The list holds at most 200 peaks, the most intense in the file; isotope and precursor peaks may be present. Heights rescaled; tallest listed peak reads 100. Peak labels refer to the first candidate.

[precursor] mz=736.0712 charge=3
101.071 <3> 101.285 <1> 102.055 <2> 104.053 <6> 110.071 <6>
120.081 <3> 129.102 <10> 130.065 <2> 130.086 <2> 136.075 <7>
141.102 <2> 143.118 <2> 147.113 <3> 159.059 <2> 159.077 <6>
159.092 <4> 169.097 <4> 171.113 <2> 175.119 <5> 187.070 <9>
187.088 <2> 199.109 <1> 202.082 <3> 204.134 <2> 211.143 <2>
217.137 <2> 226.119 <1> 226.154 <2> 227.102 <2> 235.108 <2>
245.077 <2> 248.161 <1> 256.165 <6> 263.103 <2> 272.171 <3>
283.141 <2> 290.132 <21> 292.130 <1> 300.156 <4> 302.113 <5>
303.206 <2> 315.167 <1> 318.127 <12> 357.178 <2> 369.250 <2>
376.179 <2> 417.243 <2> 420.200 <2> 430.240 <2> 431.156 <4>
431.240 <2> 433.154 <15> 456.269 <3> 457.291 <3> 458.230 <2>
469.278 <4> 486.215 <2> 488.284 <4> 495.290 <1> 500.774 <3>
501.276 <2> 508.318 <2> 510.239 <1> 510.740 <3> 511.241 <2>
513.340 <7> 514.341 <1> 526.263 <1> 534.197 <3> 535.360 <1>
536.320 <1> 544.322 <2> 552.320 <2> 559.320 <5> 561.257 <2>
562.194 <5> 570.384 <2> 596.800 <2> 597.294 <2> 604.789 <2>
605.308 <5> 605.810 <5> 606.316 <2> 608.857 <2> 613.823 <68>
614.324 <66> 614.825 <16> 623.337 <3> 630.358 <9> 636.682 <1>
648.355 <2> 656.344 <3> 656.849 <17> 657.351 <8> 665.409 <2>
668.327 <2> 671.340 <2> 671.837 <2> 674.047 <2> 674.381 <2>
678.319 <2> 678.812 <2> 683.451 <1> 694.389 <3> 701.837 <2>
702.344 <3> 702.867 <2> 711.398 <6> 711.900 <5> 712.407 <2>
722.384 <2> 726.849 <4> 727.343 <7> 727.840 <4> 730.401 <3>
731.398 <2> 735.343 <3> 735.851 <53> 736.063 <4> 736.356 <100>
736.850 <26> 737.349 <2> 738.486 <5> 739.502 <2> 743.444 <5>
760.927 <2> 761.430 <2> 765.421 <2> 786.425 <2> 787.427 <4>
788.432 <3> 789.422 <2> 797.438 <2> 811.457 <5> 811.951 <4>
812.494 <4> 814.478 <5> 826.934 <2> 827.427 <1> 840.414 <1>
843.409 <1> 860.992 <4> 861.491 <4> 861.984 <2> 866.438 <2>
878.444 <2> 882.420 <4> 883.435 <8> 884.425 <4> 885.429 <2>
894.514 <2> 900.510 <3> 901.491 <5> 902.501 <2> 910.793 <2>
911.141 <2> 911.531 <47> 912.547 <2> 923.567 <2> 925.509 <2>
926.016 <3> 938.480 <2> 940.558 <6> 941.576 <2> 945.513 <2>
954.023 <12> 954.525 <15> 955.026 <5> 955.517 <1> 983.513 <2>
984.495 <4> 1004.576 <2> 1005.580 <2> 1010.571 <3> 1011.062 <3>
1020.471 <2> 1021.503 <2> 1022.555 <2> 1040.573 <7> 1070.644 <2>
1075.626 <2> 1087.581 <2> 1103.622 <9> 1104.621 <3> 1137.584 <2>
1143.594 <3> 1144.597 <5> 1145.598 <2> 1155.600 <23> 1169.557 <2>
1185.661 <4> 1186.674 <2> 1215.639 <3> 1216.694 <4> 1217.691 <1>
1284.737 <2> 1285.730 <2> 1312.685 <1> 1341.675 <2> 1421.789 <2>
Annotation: 147.113 -> y1+ +K, 204.134 -> y2+ +G, 303.206 -> y3+ +V, 513.340 -> y5+ +PI, 738.486 -> y7+ +PK, 923.567 -> y9+ +GQ, 1070.644 -> y10+ +F, 1185.661 -> y11+ +D, 1284.737 -> y12+ +V, 1421.789 -> y13+ +H, 711.398 -> y13++, 760.927 -> y14++ +V, 811.457 -> y15++ +T, 860.992 -> y16++ +V, 925.509 -> y17++ +E, 954.023 -> y18++ +G, 1010.571 -> y19++ +L, 674.047 -> y19+++, 187.070 -> b2+ +DA, 300.156 -> b3+ +L, 357.178 -> b4+ +G, 486.215 -> b5+ +E, 129.102 -> y1-H2O+, 130.086 -> y1-NH3+, 945.513 -> y18-NH3++, 668.327 -> b7-H2O+, 159.077 -> a2+, 736.063 -> precursor+++, 101.071 -> immonium Q, 102.055 -> immonium E, 110.071 -> immonium H, 120.081 -> immonium F, 514.341 -> y5+ M+1, 674.381 -> y19+++ M+1, 711.900 -> y13++ M+1, 712.407 -> y13++ M+2, 761.430 -> y14++ M+1, 811.951 -> y15++ M+1, 861.491 -> y16++ M+1, 926.016 -> y17++ M+1, 954.525 -> y18++ M+1, 955.026 -> y18++ M+2, 1186.674 -> y11+ M+1, 1285.730 -> y12+ M+1
Rank 1: DALGEVTVHVDFGQPKPIVGK
Conf.: 0.99
PTMs: none
Elemental formula: C100H160N26O30
Calculated mass: 2205.1794 Da
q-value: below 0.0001
From protein: 2-isopropylmalate synthase (leuA, B2ULC1)
Position in protein: 460-480
Neutral mass: 2205.192 Da
Order taken from the database: D1-A2, G13-Q14, P15-K16, P17-I18
Further peaks fit a co-eluting peptide: MWDEPALAAAQAAK (2+), giving 318.127 -> b2+, 417.243 -> y4+, 433.154 -> b3+, 488.284 -> y5+, 559.320 -> y6+, 562.194 -> b4+, 630.358 -> y7+, 743.444 -> y8+, 814.478 -> y9+, 911.531 -> y10+, 1040.573 -> y11+, 1155.600 -> y12+, 1341.675 -> y13+

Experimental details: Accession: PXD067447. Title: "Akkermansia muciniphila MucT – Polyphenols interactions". Species sampled: Akkermansia muciniphila ATCC BAA-835. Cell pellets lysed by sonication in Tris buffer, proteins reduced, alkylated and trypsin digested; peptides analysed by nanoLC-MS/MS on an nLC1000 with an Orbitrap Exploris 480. The sample was digested using trypsin. Mass spectrometer: Orbitrap Exploris 480. Fragmentation method: HCD.